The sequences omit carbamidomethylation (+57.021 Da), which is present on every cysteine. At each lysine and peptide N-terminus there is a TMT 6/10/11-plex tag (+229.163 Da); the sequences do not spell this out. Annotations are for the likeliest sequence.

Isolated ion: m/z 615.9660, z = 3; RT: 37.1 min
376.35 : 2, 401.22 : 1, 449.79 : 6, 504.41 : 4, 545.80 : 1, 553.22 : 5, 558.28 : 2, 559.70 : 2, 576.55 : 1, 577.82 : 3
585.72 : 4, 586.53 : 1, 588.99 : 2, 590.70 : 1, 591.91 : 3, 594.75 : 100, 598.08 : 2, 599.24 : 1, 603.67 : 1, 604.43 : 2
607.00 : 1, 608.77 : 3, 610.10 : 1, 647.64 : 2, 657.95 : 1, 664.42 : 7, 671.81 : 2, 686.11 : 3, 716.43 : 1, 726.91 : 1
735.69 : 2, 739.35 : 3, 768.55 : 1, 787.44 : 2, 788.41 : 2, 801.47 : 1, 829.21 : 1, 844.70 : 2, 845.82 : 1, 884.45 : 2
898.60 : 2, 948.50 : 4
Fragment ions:
mz,ion
376.35,y1
449.79,y5^2
504.41,y2
591.91,b7^2
594.75,y7-NH3^2 or y7-H2O^2
664.42,y3
671.81,b8^2
948.50,b5
Best candidate: M[+15.9949]TYFCPHCQK
P(correct): 99%
Other candidates: none in contention
Modifications: oxidation on M1; Theoretical neutral mass: 1844.8778 Da; Precursor error: -0.9 ppm; Backbone bonds with an ion: 4 of 9; Protein match: Endonuclease 8-like 3 (NEIL3, Q8TAT5); Position in protein: 272-281; Organism: Homo sapiens; Measured neutral mass: 1844.876 Da; Order not shown by the fragments: M1-C5, P6-H7

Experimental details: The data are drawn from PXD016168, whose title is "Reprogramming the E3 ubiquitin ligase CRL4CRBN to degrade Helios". Sample organism: Homo sapiens. Recorded for this sample: run type: fraction series; strain: Jurkat; material: cells; health: T-cell acute lymphoblastic leukemia cell line; time: 4 hours; tmt channels: vehicle (DMSO) x3, ALV1 1 µM, ALV2 1 µM; fraction: 15. Digestion protease: trypsin. Instrument: Orbitrap Fusion Lumos; fragmentation: CID. Expect fragment mass errors of up to 0.5 m/z.